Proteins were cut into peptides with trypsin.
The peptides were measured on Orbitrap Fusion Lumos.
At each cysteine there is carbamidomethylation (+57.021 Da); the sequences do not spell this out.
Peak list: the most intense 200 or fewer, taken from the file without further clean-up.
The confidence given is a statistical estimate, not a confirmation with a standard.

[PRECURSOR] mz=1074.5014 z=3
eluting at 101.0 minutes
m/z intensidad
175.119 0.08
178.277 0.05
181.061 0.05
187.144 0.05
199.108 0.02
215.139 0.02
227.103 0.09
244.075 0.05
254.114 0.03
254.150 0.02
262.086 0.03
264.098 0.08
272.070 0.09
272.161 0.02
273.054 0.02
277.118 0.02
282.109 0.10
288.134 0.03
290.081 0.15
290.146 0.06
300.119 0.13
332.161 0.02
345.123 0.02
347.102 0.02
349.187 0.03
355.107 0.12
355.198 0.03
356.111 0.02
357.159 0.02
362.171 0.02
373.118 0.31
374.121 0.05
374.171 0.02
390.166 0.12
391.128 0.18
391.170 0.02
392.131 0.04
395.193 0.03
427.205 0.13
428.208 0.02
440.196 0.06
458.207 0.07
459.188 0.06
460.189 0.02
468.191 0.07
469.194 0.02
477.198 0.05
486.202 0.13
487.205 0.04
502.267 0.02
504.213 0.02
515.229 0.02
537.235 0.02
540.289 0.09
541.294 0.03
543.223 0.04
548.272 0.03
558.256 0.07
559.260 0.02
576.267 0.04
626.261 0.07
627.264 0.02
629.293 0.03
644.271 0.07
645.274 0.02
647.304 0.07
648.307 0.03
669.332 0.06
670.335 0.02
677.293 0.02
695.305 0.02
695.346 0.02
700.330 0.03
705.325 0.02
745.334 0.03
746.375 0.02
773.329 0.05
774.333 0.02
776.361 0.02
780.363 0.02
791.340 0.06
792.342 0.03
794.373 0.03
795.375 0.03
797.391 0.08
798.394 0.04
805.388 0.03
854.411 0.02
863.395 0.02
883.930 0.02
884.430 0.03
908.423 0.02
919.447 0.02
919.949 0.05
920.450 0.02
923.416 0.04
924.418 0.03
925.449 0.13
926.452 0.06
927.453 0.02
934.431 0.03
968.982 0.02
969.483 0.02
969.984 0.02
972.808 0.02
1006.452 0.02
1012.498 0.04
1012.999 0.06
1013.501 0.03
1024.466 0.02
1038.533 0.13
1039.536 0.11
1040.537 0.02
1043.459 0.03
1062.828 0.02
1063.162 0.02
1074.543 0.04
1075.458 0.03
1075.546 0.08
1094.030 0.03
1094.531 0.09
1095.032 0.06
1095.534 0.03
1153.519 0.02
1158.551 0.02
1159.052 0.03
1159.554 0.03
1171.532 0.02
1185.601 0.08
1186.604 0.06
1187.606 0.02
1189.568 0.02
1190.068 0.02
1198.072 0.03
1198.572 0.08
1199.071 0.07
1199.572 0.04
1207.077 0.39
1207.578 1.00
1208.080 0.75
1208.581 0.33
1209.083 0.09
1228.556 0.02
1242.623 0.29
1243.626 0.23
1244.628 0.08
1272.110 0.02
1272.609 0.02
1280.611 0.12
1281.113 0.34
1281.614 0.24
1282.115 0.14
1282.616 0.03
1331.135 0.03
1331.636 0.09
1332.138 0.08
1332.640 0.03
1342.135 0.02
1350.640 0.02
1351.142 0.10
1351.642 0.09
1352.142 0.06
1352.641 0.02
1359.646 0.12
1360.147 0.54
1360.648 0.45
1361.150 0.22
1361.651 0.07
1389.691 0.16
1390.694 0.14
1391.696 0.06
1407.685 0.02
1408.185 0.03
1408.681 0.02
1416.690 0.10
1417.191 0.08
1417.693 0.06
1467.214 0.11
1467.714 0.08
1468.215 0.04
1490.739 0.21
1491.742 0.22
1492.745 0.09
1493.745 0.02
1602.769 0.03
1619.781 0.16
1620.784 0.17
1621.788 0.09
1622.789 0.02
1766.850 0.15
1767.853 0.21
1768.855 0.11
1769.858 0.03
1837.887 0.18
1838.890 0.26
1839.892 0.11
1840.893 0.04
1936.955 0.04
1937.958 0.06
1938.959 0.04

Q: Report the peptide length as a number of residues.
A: Its length is 27 residues.

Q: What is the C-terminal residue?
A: It is arginine (R).

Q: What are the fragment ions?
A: y20 2+ iso1 (1207.578) | y20 2+ iso2 (1208.080) | y20 2+ (1207.077) | y21 2+ iso1 (1281.113) | y20 2+ iso3 (1208.581) | b3-H2O (373.118) | y10 (1242.623) | y15 iso1 (1838.890) | y21 2+ iso2 (1281.614) | y10 iso1 (1243.626) | y12 iso1 (1491.742) | y14 iso1 (1767.853) | y12 (1490.739) | b3 (391.128) | y15 (1837.887) | y13 iso1 (1620.784) | y13 (1619.781) | y11 (1389.691) | y14 (1766.850) | b2 (290.081) | y11 iso1 (1390.694) | y21 2+ iso3 (1282.115) | b4-H2O (486.202) | y7 (925.449) | y8 (1038.533) | y3 (427.205) | PEY internal (390.166) | y23 2+ (1359.646) | y21 2+ (1280.611) | y14 iso2 (1768.855) | y15 iso2 (1839.892) | y8 iso1 (1039.536) | y23-NH3 2+ (1351.142) | PE internal (227.103) | y4 (540.289) | y22 2+ iso1 (1331.636) | y12 iso2 (1492.745) | b2-H2O (272.070) | y13 iso2 (1621.788) | y23-NH3 2+ iso1 (1351.642) | y6 (797.391) | y22 2+ iso2 (1332.138) | y20-NH3 2+ (1198.572) | y10 iso2 (1244.628) | y9 (1185.601) | y1 (175.119) | y20-NH3 2+ iso1 (1199.071) | b6-H2O (644.271) | PEYSVA internal (647.304) | y23-NH3 2+ iso2 (1352.142) | y11 iso2 (1391.696) | y5 (669.332) | y16 iso1 (1937.958) | y9 iso1 (1186.604) | y7 iso1 (926.452) | b7-H2O (791.340) | y17 2+ iso1 (1012.999) | y2 (290.146) | PEYS internal (477.198) | b3-H2O iso1 (374.121) | TI-CO internal (187.144) | y15 2+ iso1 (919.949) | y17 2+ (1012.498) | y20-NH3 2+ iso2 (1199.572) | y6 iso1 (798.394) | y15 iso3 (1840.893) | b5-H2O (543.223) | PEYSV internal (576.267) | b4-H2O iso1 (487.205) | y16 (1936.955) | b3 iso1 (392.131) | y16 iso2 (1938.959) | y22 2+ iso3 (1332.640) | PEYSVA internal iso1 (648.307) | y20-H2O 2+ (1198.072) | y14 iso3 (1769.858) | y13-NH3 (1602.769) | y18 2+ (1094.030) | y22 2+ (1331.135) | y19 2+ iso1 (1159.052) | b7-H2O iso1 (792.342) | y17 2+ iso2 (1013.501) | y19 2+ iso2 (1159.554) | y24-NH3 2+ iso1 (1408.185) | a2 (262.086) | y4 iso1 (541.294) | y14 2+ iso1 (884.430) | b4 (504.213) | y8 iso2 (1040.537) | y23-H2O 2+ (1350.640) | TIG-H2O internal (254.150) | PEY internal iso1 (391.170) | y5 iso1 (670.335) | y24-NH3 2+ iso2 (1408.681) | y16 2+ iso1 (969.483) | y15 2+ (919.447) | FE internal (277.118) | PE-CO internal (199.108) | y7-NH3 (908.423) | y3 iso1 (428.208) | y15 2+ iso2 (920.450) | y19 2+ (1158.551) | y23-NH3 2+ iso3 (1352.641) | y24-NH3 2+ (1407.685) | y13 iso3 (1622.789) | y11 2+ (695.346) | FPE internal (374.171) | y14 2+ (883.930) | y16 2+ (968.982) | FPEY internal (537.235) | y6-NH3 (780.363) | b6-H2O iso1 (645.274) | y7 iso2 (927.453) | TI internal (215.139) | y9 iso2 (1187.606) | y16 2+ iso2 (969.984) | y12 iso3 (1493.745) | TIG internal (272.161)

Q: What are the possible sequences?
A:
1. ECTIGTFPEYSVAFETFGFLQQELHDR, 0.99

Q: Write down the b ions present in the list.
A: b2, b3 and b4.

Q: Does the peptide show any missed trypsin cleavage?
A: Missed sites: 0.